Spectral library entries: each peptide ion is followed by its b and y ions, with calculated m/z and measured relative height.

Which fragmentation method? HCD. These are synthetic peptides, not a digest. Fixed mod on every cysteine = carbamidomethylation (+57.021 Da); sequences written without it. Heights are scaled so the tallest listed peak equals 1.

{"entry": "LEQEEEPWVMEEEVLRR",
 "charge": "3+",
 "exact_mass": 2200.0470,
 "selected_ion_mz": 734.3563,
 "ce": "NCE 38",
 "peak_list": [[175.119,0.70,"y1"],[243.134,0.37,"b2"],[531.274,0.09,"y8 2+"],[580.808,0.20,"y9 2+"],[673.848,0.13,"y10 2+"],[722.374,1.00,"y11 2+"],[786.896,0.20,"y12 2+"],[851.417,0.31,"y13 2+"],[915.938,0.39,"y14 2+"],[979.967,0.11,"y15 2+"],[1061.541,0.08,"y8"]]}

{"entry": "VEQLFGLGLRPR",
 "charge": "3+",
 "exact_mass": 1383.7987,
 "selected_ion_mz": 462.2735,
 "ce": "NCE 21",
 "peak_list": [[229.118,0.27,"b2"],[299.693,0.02,"y5 2+"],[357.177,0.08,"b3"],[384.746,0.12,"y7 2+"],[458.280,0.25,"y8 2+"],[470.261,0.02,"b4"],[514.822,0.33,"y9 2+"],[578.851,1.00,"y10 2+"],[643.372,0.32,"y11 2+"]]}

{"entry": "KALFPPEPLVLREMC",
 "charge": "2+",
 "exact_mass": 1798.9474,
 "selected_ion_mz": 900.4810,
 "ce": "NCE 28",
 "peak_list": [[179.048,0.04,"y1"],[200.139,0.03,"b2"],[310.089,0.01,"y2"],[313.223,0.08,"b3"],[460.292,0.52,"b4"],[509.265,0.02,"y8 2+"],[557.345,0.05,"b5"],[595.233,0.02,"y4"],[622.312,0.03,"y10 2+"],[670.839,0.92,"y11 2+"],[681.419,0.01,"b12 2+"],[708.317,0.02,"y5"],[744.373,0.03,"y12 2+"],[745.940,0.01,"b13 2+"],[783.440,0.03,"b7"],[807.385,0.01,"y6"],[811.460,0.04,"b14 2+"],[836.433,0.01,"y14 2+"],[920.469,0.01,"y7"],[993.577,0.01,"b9"],[1017.522,0.14,"y8"],[1092.645,0.01,"b10"],[1146.565,0.02,"y9"],[1205.729,0.01,"b11"],[1243.617,0.21,"y10"],[1340.670,1.00,"y11"],[1487.739,0.12,"y12"],[1600.823,0.03,"y13"],[1671.860,0.02,"y14"]]}

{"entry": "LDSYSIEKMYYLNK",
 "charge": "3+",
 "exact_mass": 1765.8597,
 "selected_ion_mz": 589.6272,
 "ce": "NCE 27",
 "peak_list": [[147.113,0.08,"y1"],[229.118,0.41,"b2"],[261.156,0.17,"y2"],[269.155,0.01,"y4 2+"],[316.150,0.06,"b3"],[374.240,0.07,"y3"],[416.207,0.01,"y6 2+"],[479.214,0.01,"b4"],[480.255,0.04,"y7 2+"],[534.258,0.01,"b9 2+"],[537.303,0.10,"y4"],[544.776,0.03,"y8 2+"],[566.246,0.01,"b5"],[601.318,0.06,"y9 2+"],[644.834,0.34,"y10 2+"],[679.330,0.01,"b6"],[697.321,0.01,"b11 2+"],[700.366,0.10,"y5"],[726.366,0.16,"y11 2+"],[769.882,1.00,"y12 2+"],[808.372,0.01,"b7"],[810.884,0.01,"b13 2+"],[827.395,0.96,"y13 2+"],[831.407,0.11,"y6"],[959.502,0.07,"y7"],[1067.508,0.01,"b9"],[1088.544,0.09,"y8"],[1201.629,0.03,"y9"],[1230.571,0.01,"b10"],[1288.661,0.05,"y10"],[1393.634,0.03,"b11"]]}

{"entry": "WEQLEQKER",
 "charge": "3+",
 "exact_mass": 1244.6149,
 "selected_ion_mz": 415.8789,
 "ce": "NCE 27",
 "peak_list": [[175.119,0.26,"y1"],[216.632,0.04,"y3 2+"],[280.661,0.15,"y4 2+"],[304.162,0.34,"y2"],[316.129,0.12,"b2"],[345.182,0.07,"y5 2+"],[401.725,0.35,"y6 2+"],[432.257,0.39,"y3"],[444.188,0.05,"b3"],[465.754,0.32,"y7 2+"],[471.738,0.01,"b7 2+"],[530.275,1.00,"y8 2+"],[557.272,0.02,"b4"],[560.315,0.41,"y4"],[686.314,0.01,"b5"],[689.358,0.32,"y5"],[802.442,0.27,"y6"],[930.500,0.01,"y7"]]}

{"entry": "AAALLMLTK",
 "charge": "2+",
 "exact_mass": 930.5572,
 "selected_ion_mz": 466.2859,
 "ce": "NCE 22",
 "peak_list": [[143.081,0.66,"b2"],[147.113,0.04,"y1"],[214.119,0.41,"b3"],[248.160,0.08,"y2"],[303.188,0.01,"y5 2+"],[327.203,0.17,"b4"],[359.730,0.04,"y6 2+"],[361.245,0.07,"y3"],[395.249,0.17,"y7 2+"],[430.767,0.07,"y8 2+"],[440.287,0.07,"b5"],[492.285,0.26,"y4"],[571.327,0.03,"b6"],[605.369,0.68,"y5"],[684.411,0.02,"b7"],[718.453,0.43,"y6"],[785.459,0.01,"b8"],[789.490,1.00,"y7"],[860.527,0.09,"y8"]]}

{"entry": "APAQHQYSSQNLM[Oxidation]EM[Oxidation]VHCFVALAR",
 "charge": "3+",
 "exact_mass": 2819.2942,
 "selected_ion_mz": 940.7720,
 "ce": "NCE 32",
 "peak_list": [[169.097,0.12,"b2"],[175.119,0.55,"y1"],[240.134,0.13,"b3"],[246.156,0.12,"y2"],[368.193,0.13,"b4"],[430.277,0.37,"y4"],[487.255,0.53,"y8 2+"],[505.252,0.36,"b5"],[529.346,0.17,"y5"],[606.773,0.16,"b11 2+"],[633.310,0.39,"b6"],[663.315,0.17,"b12 2+"],[676.414,0.33,"y6"],[836.445,0.81,"y7"],[973.504,1.00,"y8"]]}

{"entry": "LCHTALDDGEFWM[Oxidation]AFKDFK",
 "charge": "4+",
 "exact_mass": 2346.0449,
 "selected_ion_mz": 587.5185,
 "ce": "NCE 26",
 "peak_list": [[147.113,0.10,"y1"],[256.618,0.04,"b4 2+"],[274.122,0.01,"b2"],[292.136,0.14,"b5 2+"],[294.181,0.74,"y2"],[348.679,0.11,"b6 2+"],[406.192,0.36,"b7 2+"],[409.208,0.06,"y3"],[411.181,0.07,"b3"],[412.535,0.08,"y9 3+"],[451.726,0.05,"y7 2+"],[463.705,0.21,"b8 2+"],[474.557,0.01,"y11 3+"],[492.216,0.05,"b9 2+"],[512.229,0.08,"b4"],[537.303,0.02,"y4"],[544.765,0.30,"y8 2+"],[551.241,0.02,"y13 3+"],[556.737,0.09,"b10 2+"],[583.266,1.00,"b5"],[588.936,0.06,"y14 3+"],[618.299,0.73,"y9 2+"],[630.272,0.02,"b11 2+"],[682.821,0.19,"y10 2+"],[684.372,0.06,"y5"],[685.298,0.01,"b17 3+"],[696.350,0.21,"b6"],[711.332,0.65,"y11 2+"],[745.328,0.15,"y18 3+"],[755.409,0.12,"y6"],[768.845,0.59,"y12 2+"],[811.377,0.15,"b7"],[826.359,0.74,"y13 2+"],[882.901,0.16,"y14 2+"],[902.444,0.08,"y7"],[918.419,0.02,"y15 2+"],[926.404,0.06,"b8"],[983.425,0.08,"b9"],[1088.523,0.04,"y8"],[1112.468,0.08,"b10"],[1259.536,0.01,"b11"]]}

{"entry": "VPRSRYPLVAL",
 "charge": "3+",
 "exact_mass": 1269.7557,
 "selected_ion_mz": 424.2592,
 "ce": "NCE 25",
 "peak_list": [[132.102,0.20,"y1"],[203.139,0.11,"y2"],[298.685,0.01,"b5 2+"],[302.207,0.01,"y3"],[380.217,0.01,"b6 2+"],[428.743,0.01,"b7 2+"],[485.285,0.20,"b8 2+"],[534.819,0.68,"b9 2+"],[570.338,1.00,"b10 2+"],[586.351,0.01,"y10 2+"],[596.363,0.01,"b5"],[969.563,0.01,"b8"]]}

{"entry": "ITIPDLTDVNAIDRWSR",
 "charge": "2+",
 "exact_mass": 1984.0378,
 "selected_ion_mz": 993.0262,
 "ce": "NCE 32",
 "peak_list": [[175.119,0.20,"y1"],[215.139,0.24,"b2"],[262.151,0.04,"y2"],[328.223,0.01,"b3"],[448.230,0.16,"y3"],[509.265,0.02,"y8 2+"],[540.303,0.03,"b5"],[558.799,0.73,"y9 2+"],[604.331,0.47,"y4"],[616.313,0.06,"y10 2+"],[653.387,0.01,"b6"],[666.836,0.04,"y11 2+"],[719.358,0.02,"y5"],[723.378,1.00,"y12 2+"],[780.892,0.02,"y13 2+"],[829.418,0.63,"y14 2+"],[832.442,0.02,"y6"],[869.461,0.05,"b8"],[885.960,0.12,"y15 2+"],[903.480,0.02,"y7"],[936.484,0.08,"y16 2+"],[1017.522,0.03,"y8"],[1082.573,0.01,"b10"],[1116.591,0.13,"y9"],[1153.610,0.01,"b11"],[1231.618,0.01,"y10"],[1332.666,0.02,"y11"],[1381.721,0.03,"b13"],[1445.750,0.01,"y12"],[1537.822,0.01,"b14"],[1657.829,0.05,"y14"],[1810.933,0.02,"b16"]]}

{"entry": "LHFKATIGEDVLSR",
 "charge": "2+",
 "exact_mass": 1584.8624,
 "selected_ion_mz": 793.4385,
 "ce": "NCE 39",
 "peak_list": [[175.119,0.64,"y1"],[251.150,1.00,"b2"],[262.151,0.07,"y2"],[375.235,0.05,"y3"],[398.219,0.30,"b3"],[474.303,0.38,"y4"],[589.330,0.08,"y5"],[775.394,0.20,"y7"],[888.479,0.08,"y8"],[989.526,0.19,"y9"],[1060.563,0.34,"y10"],[1188.658,0.25,"y11"],[1335.727,0.15,"y12"]]}